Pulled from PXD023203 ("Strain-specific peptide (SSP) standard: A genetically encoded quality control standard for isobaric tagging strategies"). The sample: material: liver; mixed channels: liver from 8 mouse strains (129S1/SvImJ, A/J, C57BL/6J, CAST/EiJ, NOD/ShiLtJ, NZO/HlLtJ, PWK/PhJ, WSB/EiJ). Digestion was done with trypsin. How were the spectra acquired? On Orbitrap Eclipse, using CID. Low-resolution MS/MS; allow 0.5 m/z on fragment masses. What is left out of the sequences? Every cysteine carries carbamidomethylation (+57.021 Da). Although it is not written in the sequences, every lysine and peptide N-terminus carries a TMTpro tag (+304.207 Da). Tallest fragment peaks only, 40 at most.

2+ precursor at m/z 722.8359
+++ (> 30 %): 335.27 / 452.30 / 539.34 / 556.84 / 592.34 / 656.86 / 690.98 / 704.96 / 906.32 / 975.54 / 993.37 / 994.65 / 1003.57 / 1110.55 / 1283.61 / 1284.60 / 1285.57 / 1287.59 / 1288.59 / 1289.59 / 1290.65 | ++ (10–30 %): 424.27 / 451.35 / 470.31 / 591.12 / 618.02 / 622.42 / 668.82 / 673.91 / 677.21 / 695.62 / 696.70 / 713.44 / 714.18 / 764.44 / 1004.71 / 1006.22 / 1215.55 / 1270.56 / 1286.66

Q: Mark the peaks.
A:
y2 +CR 335.27
y7 906.32
y8 +S 993.37
b1 +F 452.30
b2 +S 539.34
b4 +PQ 764.44
b7 +CGE 1110.55
b8 +C 1270.56
a1 424.27
parent-H2O++ 714.18

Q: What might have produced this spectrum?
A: FSPQCGECR
Assignment confidence: confident, 99%

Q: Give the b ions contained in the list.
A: b1, b2, b4, b7 and b8.

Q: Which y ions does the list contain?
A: y2, y7 and y8.

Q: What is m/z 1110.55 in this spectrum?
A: m/z: 1110.55 | Ion: b7 | Description: the first 7 residues (FSPQCGE), charge 1+